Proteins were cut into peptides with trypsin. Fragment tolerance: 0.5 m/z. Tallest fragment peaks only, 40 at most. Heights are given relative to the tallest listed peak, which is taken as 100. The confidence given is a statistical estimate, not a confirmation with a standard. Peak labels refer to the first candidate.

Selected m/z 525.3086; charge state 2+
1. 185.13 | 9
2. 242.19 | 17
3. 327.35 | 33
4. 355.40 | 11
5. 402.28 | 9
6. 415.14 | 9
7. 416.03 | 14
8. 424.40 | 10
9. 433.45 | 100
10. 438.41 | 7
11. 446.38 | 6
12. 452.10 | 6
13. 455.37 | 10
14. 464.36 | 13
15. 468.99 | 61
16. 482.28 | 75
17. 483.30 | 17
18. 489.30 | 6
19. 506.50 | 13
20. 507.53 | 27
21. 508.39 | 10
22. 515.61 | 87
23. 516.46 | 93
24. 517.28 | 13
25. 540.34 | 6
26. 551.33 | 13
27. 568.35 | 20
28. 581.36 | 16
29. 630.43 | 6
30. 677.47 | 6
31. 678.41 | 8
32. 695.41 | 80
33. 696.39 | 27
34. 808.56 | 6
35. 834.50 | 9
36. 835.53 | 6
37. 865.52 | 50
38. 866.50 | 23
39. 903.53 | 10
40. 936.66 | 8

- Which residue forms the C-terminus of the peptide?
  That is lysine (K).

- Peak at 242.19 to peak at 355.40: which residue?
  Between the peaks lies a gap of 113.21, matching leucine or isoleucine (L/I), for which the residue mass is 113.08.

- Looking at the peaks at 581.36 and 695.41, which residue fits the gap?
  Observed 114.05, residue mass 114.04, matched to asparagine (N).

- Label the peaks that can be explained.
    482.28 y4
  581.36 y5 +V
  695.41 y6 +N
  808.56 y7 +I
  865.52 y8 +G
  433.45 y8++
  936.66 y9 +A
  468.99 y9++
  185.13 b2 +IA
  242.19 b3 +G
  355.40 b4 +I
  568.35 b6 +NV
  903.53 b9 +PTH
  464.36 y4-H2O
  677.47 y6-H2O
  678.41 y6-NH3
  424.40 y8-H2O++
  551.33 b6-NH3
  327.35 a4
  540.34 a6
  516.46 p-H2O++
  483.30 y4 13C
  696.39 y6 13C
  866.50 y8 13C

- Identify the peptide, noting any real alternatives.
  IAGINVPTHK
ID confidence: almost certain
Other candidates: -

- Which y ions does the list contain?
  y4, y5, y6, y7, y8 and y9.

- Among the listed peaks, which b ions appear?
  b2, b3, b4, b6 and b9.